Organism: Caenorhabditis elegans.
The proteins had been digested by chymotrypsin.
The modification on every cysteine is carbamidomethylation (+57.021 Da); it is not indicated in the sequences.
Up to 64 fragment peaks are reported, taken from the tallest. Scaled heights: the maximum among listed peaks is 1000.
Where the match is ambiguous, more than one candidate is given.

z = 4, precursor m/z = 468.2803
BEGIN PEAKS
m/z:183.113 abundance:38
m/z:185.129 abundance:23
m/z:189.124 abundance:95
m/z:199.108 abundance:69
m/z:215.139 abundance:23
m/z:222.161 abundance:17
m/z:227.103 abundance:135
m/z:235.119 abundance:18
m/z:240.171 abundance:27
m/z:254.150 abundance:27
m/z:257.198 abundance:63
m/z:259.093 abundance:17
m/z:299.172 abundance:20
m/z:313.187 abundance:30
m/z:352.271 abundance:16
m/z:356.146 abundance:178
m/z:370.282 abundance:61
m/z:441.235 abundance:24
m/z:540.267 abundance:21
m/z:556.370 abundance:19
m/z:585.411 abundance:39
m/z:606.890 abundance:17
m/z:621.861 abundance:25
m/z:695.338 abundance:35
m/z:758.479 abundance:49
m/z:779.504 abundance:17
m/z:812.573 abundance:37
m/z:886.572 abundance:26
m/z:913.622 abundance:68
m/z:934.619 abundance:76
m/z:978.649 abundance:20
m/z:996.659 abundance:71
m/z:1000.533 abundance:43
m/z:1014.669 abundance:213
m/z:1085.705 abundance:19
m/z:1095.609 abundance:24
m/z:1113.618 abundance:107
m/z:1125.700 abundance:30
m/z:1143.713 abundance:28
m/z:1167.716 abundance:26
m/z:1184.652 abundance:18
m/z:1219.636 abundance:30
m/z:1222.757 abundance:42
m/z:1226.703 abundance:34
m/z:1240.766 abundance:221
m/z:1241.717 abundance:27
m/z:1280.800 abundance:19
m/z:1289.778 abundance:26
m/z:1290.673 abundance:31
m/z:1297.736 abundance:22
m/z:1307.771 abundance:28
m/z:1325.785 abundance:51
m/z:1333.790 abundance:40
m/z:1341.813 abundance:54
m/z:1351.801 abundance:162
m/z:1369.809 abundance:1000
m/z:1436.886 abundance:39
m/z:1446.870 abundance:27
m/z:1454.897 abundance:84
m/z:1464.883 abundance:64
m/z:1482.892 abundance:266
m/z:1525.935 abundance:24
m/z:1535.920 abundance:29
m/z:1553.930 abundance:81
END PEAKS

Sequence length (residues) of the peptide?
The peptide is 17 residues long.

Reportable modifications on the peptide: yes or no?
None to report.

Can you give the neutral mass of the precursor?
The value is 1869.092 Da, the product of (m/z − 1.00728) and 4.

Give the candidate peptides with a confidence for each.
KKISKKVTTPEEIAQVA, 0.99

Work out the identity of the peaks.
m/z 185.129: IA internal
m/z 189.124: y2
m/z 199.108: TP internal
m/z 227.103: PE internal
m/z 240.171: b2-NH3
m/z 257.198: b2
m/z 259.093: EE internal
m/z 299.172: y3-H2O
m/z 313.187: IAQ internal
m/z 352.271: b3-H2O
m/z 356.146: PEE internal
m/z 370.282: b3
m/z 540.267: PEEIA internal
m/z 556.370: b10++
m/z 585.411: b5
m/z 812.573: b7
m/z 913.622: b8
m/z 996.659: b9-H2O
m/z 1014.669: b9
m/z 1222.757: b11-H2O
m/z 1240.766: b11
m/z 1341.813: a12
m/z 1351.801: b12-H2O
m/z 1369.809: b12
m/z 1454.897: a13
m/z 1464.883: b13-H2O
m/z 1482.892: b13
m/z 1525.935: a14
m/z 1535.920: b14-H2O
m/z 1553.930: b14

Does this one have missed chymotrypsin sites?
No, none.